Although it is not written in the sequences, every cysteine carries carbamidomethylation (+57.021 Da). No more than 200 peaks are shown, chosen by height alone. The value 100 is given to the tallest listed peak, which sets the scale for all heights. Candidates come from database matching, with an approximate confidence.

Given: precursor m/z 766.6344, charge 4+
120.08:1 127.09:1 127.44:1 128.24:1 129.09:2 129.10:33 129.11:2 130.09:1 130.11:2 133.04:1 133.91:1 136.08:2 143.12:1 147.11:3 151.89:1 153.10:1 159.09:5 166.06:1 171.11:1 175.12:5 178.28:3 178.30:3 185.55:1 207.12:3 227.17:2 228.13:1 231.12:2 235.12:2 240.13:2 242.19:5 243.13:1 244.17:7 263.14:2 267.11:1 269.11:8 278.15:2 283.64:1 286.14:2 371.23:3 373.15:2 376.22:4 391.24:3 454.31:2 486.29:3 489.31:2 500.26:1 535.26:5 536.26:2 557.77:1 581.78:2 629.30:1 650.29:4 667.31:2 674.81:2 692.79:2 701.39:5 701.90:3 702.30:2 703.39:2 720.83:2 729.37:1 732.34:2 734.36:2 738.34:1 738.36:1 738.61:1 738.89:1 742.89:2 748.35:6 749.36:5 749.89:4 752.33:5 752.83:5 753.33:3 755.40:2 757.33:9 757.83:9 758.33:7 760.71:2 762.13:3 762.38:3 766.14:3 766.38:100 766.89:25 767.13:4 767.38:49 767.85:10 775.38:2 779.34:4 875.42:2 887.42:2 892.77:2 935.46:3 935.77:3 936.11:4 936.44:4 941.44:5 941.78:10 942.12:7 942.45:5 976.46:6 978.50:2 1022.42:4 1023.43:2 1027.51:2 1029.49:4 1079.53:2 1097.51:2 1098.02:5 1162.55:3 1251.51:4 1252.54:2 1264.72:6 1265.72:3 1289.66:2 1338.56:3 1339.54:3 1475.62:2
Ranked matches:
- LKEELEKHGVQILAHSTQNEEDSSWR: 0.90
Modified residues: none | Elemental formula: C131H207N39O46 | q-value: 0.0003 | From protein: Synaptonemal complex central element protein 1 (Syce1, Q9D495) | Protein positions: 280-305 | Order not shown by the fragments: E4-K7, H8-G9, V10-A14, T17-Q18, N19-E20, S23-W25
Annotated peaks: 129.11 Imm-R, 159.09 Imm-W, 175.12 y1, 242.19 b2, 371.23 b3, 535.26 y4, 536.26 y4 M+1, 650.29 y5, 667.31 y17 3+, 738.36 y25 4+, 738.61 y25 4+ M+1, 762.13 prec-H2O 4+, 762.38 prec-NH3 4+, 779.34 y6, 941.44 y24 3+, 941.78 y24 3+ M+1, 942.12 y24 3+ M+2, 942.45 y24 3+ M+3, 1022.42 y8, 1023.43 y8 M+1, 1097.51 y19 2+, 1098.02 y19 2+ M+1, 1251.51 y10, 1338.56 y11, 1475.62 y12

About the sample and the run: Origin (species): Mus musculus. Sample details: material: chromatoid body from testis; genotype: Smg6 germ-cell conditional knockout (Ngn3-Cre); extract: DDX4 immunoprecipitation (chromatoid body isolation). Digestion enzyme: trypsin. For these measurements the instrument was LTQ Orbitrap Elite and fragmentation was done by HCD.